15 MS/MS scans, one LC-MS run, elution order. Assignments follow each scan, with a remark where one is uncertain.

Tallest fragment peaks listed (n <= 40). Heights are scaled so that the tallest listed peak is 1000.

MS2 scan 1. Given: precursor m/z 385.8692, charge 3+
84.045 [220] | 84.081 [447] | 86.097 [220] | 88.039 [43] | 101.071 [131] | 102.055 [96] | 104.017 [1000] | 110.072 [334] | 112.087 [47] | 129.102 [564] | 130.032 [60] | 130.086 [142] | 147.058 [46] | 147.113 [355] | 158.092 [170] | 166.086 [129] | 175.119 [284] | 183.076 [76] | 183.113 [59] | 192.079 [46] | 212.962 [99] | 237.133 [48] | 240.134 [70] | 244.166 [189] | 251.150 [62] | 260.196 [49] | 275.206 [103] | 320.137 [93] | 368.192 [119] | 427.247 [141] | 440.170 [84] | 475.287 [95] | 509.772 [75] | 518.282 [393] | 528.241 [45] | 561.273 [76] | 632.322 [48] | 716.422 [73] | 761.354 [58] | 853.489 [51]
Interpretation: C(pam)QHLQAEKK (confidence 99%)
Backbone bonds with an ion: 5 of 8
Protein: Myosin-9 (MYH9, F1MQ37)
Order not fixed by the main ion series: C1-Q2, L4-Q5, A6-E7
Peak identities: 129.102 (y1-H2O), 84.081 (immonium K-NH3), 147.113 (y1), 110.072 (immonium H), 84.045 (immonium E-H2O), 86.097 (immonium L/I), 130.086 (y1-NH3), 427.247 (y7++), 101.071 (immonium Q), 275.206 (y2), 102.055 (immonium E), 475.287 (y4), 440.170 (b3), 716.422 (y6), 853.489 (y7), 147.058 (a1)

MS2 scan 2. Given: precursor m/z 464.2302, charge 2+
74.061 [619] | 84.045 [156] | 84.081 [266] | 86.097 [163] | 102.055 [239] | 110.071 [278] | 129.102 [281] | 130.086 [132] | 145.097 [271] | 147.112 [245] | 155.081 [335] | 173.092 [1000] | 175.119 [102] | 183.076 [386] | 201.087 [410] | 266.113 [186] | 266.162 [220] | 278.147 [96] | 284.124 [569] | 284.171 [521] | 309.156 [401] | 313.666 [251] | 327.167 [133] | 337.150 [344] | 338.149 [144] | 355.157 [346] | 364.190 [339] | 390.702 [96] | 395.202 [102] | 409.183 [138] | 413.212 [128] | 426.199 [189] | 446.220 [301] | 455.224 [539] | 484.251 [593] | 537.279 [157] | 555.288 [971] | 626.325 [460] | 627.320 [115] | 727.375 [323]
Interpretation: TAEEPPQR (confidence 80%)
Peak identities: 173.092 (b2), 74.061 (a1), 284.124 (b3-H2O), 455.224 (parent-H2O++), 626.325 (y5), 155.081 (b2-H2O), 145.097 (a2), 313.666 (y5++), 102.055 (immonium E), 84.045 (immonium E-H2O), 175.119 (y1)

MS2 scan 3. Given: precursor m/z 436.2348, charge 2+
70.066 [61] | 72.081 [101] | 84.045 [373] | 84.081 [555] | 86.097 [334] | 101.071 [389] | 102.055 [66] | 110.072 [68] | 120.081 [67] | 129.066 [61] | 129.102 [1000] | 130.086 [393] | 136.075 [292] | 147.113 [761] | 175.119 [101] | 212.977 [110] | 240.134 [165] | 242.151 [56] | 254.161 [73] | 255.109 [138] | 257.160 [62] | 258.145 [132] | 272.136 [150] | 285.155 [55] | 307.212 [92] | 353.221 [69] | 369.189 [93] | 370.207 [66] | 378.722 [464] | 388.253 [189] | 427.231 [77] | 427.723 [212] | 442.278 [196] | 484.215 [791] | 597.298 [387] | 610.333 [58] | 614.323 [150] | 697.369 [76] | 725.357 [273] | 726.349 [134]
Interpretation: DRPDLQK (confidence 99%)
Backbone bonds with an ion: 6 of 6
Protein: Enoyl-[acyl-carrier-protein] reductase, mitochondrial (MECR, A0AAA9RUC1)
Order not fixed by the main ion series: none
Peak identities: 129.102 (y1-H2O), 484.215 (b4), 147.113 (y1), 84.081 (immonium K-NH3), 378.722 (y6++), 130.086 (y1-NH3), 101.071 (immonium Q), 597.298 (b5), 84.045 (immonium Q-NH3), 86.097 (immonium L/I), 725.357 (b6), 427.723 (parent-NH3++), 388.253 (y3), 272.136 (b2), 255.109 (b2-NH3), 258.145 (y2-NH3), 369.189 (b3), 427.231 (parent-H2O++), 254.161 (int RP), 370.207 (y6-NH3++), 257.160 (y2-H2O), 70.066 (immonium P), 242.151 (int LQ)

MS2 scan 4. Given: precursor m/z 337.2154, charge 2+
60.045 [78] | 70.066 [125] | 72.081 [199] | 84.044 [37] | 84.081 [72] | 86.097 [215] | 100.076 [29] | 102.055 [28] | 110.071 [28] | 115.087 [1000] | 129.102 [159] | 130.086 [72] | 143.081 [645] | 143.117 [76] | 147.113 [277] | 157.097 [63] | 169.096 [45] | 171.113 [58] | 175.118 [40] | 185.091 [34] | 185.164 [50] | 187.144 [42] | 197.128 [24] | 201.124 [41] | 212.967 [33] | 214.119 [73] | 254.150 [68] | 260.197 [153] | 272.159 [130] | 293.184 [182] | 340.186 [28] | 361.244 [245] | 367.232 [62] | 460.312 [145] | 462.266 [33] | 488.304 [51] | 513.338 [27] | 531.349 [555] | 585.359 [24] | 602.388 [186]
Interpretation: AAAVTLK (confidence 99%)
Backbone bonds with an ion: 6 of 6
Protein: Pyruvate dehydrogenase protein X component (PDHX, P22439)
Order not fixed by the main ion series: none
Peak identities: 115.087 (a2), 143.081 (b2), 531.349 (y5), 147.113 (y1), 361.244 (y3), 86.097 (immonium L/I), 72.081 (immonium V), 602.388 (y6), 293.184 (y6-NH3++), 129.102 (y1-H2O), 260.197 (y2), 460.312 (y4), 272.159 (int AVT), 143.117 (int AV-CO), 214.119 (b3), 130.086 (y1-NH3), 84.081 (immonium K-NH3), 254.150 (int AVT-H2O), 171.113 (int AV), 201.124 (int VT), 513.338 (y5-H2O), 585.359 (y6-NH3)

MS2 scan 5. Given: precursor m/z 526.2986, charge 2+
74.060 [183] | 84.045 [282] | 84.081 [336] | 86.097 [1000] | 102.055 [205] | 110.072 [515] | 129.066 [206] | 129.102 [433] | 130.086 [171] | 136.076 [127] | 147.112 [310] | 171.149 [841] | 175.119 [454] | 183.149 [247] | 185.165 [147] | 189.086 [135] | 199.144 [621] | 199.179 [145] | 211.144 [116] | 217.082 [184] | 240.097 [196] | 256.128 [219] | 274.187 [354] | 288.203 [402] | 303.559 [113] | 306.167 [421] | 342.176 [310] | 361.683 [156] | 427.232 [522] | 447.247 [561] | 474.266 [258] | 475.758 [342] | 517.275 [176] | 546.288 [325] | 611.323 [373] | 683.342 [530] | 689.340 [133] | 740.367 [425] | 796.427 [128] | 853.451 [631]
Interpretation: VVLEHAEVR (confidence 99%)
Backbone bonds with an ion: 6 of 8
Protein: Coatomer subunit gamma-1 (COPG1, P53620)
Order not fixed by the main ion series: A6-E7
Peak identities: 86.097 (immonium L/I), 171.149 (a2), 853.451 (y7), 199.144 (b2), 427.232 (y7++), 110.072 (immonium H), 175.119 (y1), 740.367 (y6), 306.167 (y5++), 611.323 (y5), 274.187 (y2), 84.045 (immonium E-H2O), 474.266 (y4), 102.055 (immonium E), 361.683 (y6-H2O++)

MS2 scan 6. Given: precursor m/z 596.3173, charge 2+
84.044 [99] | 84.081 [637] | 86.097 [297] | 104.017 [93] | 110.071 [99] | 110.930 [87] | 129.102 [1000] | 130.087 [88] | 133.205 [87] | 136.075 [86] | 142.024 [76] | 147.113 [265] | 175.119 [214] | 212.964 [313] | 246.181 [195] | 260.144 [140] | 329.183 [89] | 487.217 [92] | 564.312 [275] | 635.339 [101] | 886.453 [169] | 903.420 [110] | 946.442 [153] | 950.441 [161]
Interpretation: KLEADM(ox)LEVK (confidence 90%)
Backbone bonds with an ion: 4 of 9
Protein: Early endosome antigen 1 (EEA1, A0AAA9T7M1)
Order not fixed by the main ion series: K1-L2, E3-D5, M6-E8
Peak identities: 129.102 (y1-H2O), 84.081 (immonium K-NH3), 86.097 (immonium L/I), 564.312 (parent-CH4SO++), 147.113 (y1), 246.181 (y2), 950.441 (y8), 946.442 (b8), 635.339 (y5), 84.044 (immonium E-H2O), 130.087 (y1-NH3)

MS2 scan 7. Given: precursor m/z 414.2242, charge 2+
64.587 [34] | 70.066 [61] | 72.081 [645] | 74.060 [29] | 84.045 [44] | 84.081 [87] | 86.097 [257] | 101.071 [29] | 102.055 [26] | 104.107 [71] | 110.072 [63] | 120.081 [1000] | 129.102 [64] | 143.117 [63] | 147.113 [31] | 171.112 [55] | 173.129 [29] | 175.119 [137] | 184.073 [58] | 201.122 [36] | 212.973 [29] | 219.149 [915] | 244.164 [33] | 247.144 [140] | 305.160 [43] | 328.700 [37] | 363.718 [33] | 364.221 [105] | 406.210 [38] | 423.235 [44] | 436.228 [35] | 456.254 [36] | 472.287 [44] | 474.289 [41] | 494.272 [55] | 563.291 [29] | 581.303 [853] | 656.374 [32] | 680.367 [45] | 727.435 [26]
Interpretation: FVSATFR (confidence 99%)
Backbone bonds with an ion: 5 of 6
Protein: Arsenite methyltransferase (AS3MT, A0A3Q1N140)
Order not fixed by the main ion series: T5-F6
Peak identities: 120.081 (immonium F), 219.149 (a2), 581.303 (y5), 72.081 (immonium V), 247.144 (b2), 175.119 (y1), 494.272 (y4), 680.367 (y6), 423.235 (y3), 305.160 (y2-NH3), 406.210 (y3-NH3), 74.060 (immonium T), 563.291 (y5-H2O)

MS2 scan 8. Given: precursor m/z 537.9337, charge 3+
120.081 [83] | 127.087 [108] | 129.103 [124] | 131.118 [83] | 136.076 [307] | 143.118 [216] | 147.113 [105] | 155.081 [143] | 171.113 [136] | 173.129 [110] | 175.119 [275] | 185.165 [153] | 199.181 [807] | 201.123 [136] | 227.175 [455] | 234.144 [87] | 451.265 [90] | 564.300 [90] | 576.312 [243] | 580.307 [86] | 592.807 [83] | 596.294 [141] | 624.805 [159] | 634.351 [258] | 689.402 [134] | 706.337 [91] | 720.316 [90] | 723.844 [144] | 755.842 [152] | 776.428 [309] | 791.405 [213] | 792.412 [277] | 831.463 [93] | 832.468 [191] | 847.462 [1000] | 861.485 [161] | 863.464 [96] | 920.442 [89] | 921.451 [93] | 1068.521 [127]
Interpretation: LSYGPGEKDM(ox)IVMR (confidence 60%) or LSYGPGEKDMIVM(ox)R (confidence 25%)
Protein: Alpha-aminoadipic semialdehyde synthase, mitochondrial (AASS, A8E657)
Peak identities (first sequence): 136.076 (immonium Y), 175.119 (y1), 624.805 (y11++), 596.294 (y10++), 201.123 (b2), 173.129 (a2), 706.337 (y12++), 564.300 (y10-CH4SO++), 592.807 (y11-CH4SO++)
Probably mixed in: VAM(ox)SHFEPNEYIR [z=3] - 171.113 (b2), 451.265 (y3), 580.307 (y4), 791.405 (y6), 920.442 (y7)

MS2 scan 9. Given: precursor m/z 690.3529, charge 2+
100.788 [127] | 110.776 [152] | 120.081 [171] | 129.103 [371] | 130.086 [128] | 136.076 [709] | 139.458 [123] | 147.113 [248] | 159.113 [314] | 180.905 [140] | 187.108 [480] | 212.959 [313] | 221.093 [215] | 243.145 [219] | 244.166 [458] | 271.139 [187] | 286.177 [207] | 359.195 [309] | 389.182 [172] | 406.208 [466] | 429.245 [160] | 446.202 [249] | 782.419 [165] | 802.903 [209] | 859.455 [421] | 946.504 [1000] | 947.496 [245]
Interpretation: YGGGVSGIPYGQPK (confidence 90%)
Backbone bonds with an ion: 6 of 13
Protein: Sialidase-1 (NEU1, A6BMK7)
Order not fixed by the main ion series: Y1-G2, G3-V5, G7-Y10, G11-Q12
Peak identities: 946.504 (y9), 136.076 (immonium Y), 187.108 (int VS), 244.166 (y2), 859.455 (y8), 129.103 (y1-H2O), 159.113 (int VS-CO), 446.202 (int PYGQ), 147.113 (y1), 221.093 (b2), 271.139 (int GGGV), 429.245 (y4), 130.086 (y1-NH3)

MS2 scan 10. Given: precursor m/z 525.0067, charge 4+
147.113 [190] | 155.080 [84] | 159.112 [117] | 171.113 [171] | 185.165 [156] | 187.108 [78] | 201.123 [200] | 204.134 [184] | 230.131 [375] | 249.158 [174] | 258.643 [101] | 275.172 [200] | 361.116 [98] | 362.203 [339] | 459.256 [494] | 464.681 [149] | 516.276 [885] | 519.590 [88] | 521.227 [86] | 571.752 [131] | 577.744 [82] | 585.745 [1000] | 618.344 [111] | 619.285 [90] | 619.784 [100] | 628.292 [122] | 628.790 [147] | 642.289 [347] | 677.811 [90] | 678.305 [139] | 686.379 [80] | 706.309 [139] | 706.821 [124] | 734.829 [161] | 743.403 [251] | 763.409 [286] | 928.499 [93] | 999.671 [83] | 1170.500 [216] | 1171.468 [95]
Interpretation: YIM(ox)DHHDIEIAGGLGPSAGK (confidence 99%)
Backbone bonds with an ion: 13 of 19
Protein: Alanine--glyoxylate aminotransferase (AGXT, A7MBF1)
Order not fixed by the main ion series: Y1-D7
Peak identities: 585.745 (b9++), 516.276 (y6), 459.256 (y5), 230.131 (y5++), 642.289 (b10++), 362.203 (y4), 743.403 (y9), 275.172 (y3), 147.113 (y1), 204.134 (y2), 249.158 (a2), 171.113 (int GL), 734.829 (b13++), 464.681 (b7++), 258.643 (y6++), 677.811 (b11++), 521.227 (b8++), 155.080 (int GP), 686.379 (y8), 187.108 (y2-NH3)

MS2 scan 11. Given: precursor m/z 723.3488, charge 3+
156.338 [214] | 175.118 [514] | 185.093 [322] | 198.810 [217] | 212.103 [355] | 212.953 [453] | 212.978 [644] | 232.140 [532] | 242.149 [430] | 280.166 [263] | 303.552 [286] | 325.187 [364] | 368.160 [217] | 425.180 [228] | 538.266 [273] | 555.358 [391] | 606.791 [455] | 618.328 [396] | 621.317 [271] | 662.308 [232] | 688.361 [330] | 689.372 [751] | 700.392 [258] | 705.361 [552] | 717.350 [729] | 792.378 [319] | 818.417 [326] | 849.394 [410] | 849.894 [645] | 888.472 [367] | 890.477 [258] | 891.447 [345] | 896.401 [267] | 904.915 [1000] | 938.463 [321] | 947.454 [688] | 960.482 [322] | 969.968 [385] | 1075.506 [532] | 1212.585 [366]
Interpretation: QTLQDIEQHQEEAC(pam)VIGR (confidence 99%)
Backbone bonds with an ion: 9 of 17
Protein: Trifunctional purine biosynthetic protein adenosine-3 (GART, Q59A32)
Order not fixed by the main ion series: Q1-T2, L3-Q4, D5-Q8, A13-I16
Peak identities: 904.915 (y15-NH3++), 689.372 (y6), 717.350 (parent-H2O+++), 947.454 (y8), 849.894 (y14++ M+1), 232.140 (y2), 1075.506 (y9), 175.118 (y1), 606.791 (y10++), 242.149 (int LQ), 849.394 (y14++), 969.968 (y16++), 1212.585 (y10), 325.187 (b3-H2O), 212.103 (b2-H2O), 818.417 (y7), 938.463 (b8-H2O), 538.266 (y9++), 662.308 (y11-NH3++)

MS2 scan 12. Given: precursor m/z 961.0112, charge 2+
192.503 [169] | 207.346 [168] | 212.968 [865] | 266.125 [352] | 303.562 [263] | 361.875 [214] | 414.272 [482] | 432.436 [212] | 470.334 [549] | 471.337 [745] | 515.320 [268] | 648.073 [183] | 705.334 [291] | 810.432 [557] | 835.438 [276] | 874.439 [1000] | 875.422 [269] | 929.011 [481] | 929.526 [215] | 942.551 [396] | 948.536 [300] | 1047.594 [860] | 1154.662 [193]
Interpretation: HQQQSILLVPM(ox)DTPGIK (confidence 90%)
Backbone bonds with an ion: 6 of 16
Protein: Acyl-CoA dehydrogenase family member 10 (LOC511425, A0AAA9TJ26)
Order not fixed by the main ion series: H1-Q2, Q3-L7, P10-D12, P14-K17
Peak identities: 874.439 (y8), 1047.594 (b9), 810.432 (y8-CH4SO), 414.272 (y4), 929.011 (parent-CH4SO++), 266.125 (b2), 948.536 (b8), 705.334 (b6-NH3), 835.438 (b7), 515.320 (y5)

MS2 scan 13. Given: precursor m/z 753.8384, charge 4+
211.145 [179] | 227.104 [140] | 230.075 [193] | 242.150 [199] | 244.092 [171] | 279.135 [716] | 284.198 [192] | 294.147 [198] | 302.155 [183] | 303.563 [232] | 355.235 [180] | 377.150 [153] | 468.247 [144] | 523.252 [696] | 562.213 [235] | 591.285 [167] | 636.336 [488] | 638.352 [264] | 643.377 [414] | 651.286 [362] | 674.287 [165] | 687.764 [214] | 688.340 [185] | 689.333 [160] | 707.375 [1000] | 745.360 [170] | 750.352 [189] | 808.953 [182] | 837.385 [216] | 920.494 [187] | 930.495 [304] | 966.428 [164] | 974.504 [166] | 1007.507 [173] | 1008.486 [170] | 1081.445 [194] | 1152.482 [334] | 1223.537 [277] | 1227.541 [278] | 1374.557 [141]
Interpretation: VAAPEGYDC(pam)YFDNVGGEFSNVAITQM(ox)K (confidence 90%)
Backbone bonds with an ion: 9 of 26
Protein: Prostaglandin reductase 1 (PTGR1, F1N2W0)
Order not fixed by the main ion series: V1-A3, P4-E5, G6-Y7, D8-F18, N20-V21, T24-Q25, M26-K27
Peak identities: 707.375 (y6), 523.252 (y4), 636.336 (y5), 643.377 (y6-CH4SO), 562.213 (int PEGYD), 242.150 (b3), 294.147 (y2), 920.494 (y8), 688.340 (b7), 1007.507 (y9), 244.092 (int GGE), 377.150 (int TQM(ox)), 468.247 (b5)
Probably mixed in: GILAADESVGTM(ox)GNR [z=2] - 284.198 (b3), 355.235 (b4), 651.286 (y6), 750.352 (y7), 837.385 (y8), 966.428 (y9), 1223.537 (y12)

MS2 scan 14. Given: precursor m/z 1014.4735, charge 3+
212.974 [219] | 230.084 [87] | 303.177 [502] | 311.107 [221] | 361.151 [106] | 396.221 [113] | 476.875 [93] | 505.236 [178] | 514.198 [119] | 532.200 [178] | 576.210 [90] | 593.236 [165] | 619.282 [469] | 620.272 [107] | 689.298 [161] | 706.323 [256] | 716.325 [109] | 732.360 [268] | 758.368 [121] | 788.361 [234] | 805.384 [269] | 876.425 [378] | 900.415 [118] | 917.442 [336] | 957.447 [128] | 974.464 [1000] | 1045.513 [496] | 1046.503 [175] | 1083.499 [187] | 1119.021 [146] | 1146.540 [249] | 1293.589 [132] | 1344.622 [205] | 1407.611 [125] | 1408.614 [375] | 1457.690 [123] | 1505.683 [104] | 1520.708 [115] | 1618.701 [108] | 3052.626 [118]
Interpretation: YM(ox)NPAIVAPDGFDIIDM(ox)TAGGQINSDQR (confidence 99%)
Backbone bonds with an ion: 17 of 27
Protein: IQ motif containing GTPase activating protein 2 (IQGAP2, A0AAA9TLU6)
Order not fixed by the main ion series: Y1-M2, N3-A5, P9-D13, G21-Q22, S25-D26, Q27-R28
Peak identities: 974.464 (y9), 303.177 (y2), 1045.513 (y10), 619.282 (y5), 876.425 (b8), 1408.614 (y13), 917.442 (y8), 805.384 (b7), 732.360 (y6), 706.323 (b6), 1146.540 (y11), 788.361 (b7-NH3), 311.107 (b2), 1083.499 (y20++), 505.236 (y4), 532.200 (int PDGFD), 593.236 (b5), 689.298 (b6-NH3), 1119.021 (y21++), 1293.589 (y12), 957.447 (y9-NH3), 1407.611 (b13), 1457.690 (y14-CH4SO), 900.415 (y8-NH3), 1520.708 (b14), 396.221 (int NPAI), 361.151 (b3-CH4SO), 576.210 (b5-NH3)

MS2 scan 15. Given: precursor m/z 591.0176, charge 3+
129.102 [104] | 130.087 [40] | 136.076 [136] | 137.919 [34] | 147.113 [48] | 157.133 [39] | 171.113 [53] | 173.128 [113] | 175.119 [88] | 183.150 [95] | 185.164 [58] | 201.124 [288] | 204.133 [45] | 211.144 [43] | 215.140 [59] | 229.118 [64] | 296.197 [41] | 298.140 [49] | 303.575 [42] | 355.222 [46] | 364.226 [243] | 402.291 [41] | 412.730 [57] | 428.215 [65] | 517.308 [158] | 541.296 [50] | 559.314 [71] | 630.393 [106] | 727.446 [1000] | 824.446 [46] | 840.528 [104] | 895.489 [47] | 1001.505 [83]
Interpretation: LSLSSAISTALPLTQLR (confidence 90%)
Backbone bonds with an ion: 7 of 16
Protein: Cytoplasmic dynein 1 heavy chain 1 (DYNC1H1, E1BDX8)
Order not fixed by the main ion series: L1-S2, L3-A6, I7-A10, T14-L16
Peak identities: 727.446 (y6), 201.124 (b2), 364.226 (y6++), 517.308 (y4), 173.128 (a2), 630.393 (y5), 840.528 (y7), 183.150 (int LP-CO), 175.119 (y1), 559.314 (b6), 215.140 (int LT), 541.296 (b6-H2O), 355.222 (y6-H2O++), 211.144 (int LP), 296.197 (b3-H2O)

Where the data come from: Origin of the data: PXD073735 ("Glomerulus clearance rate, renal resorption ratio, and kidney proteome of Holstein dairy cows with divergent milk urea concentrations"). The sample derives from Bos taurus. Sample conditions: strain: German Holstein; material: kidney cortex and medulla; medium: total mixed ration, 15% crude protein. The protease here was trypsin. Which instrument? Q Exactive HF.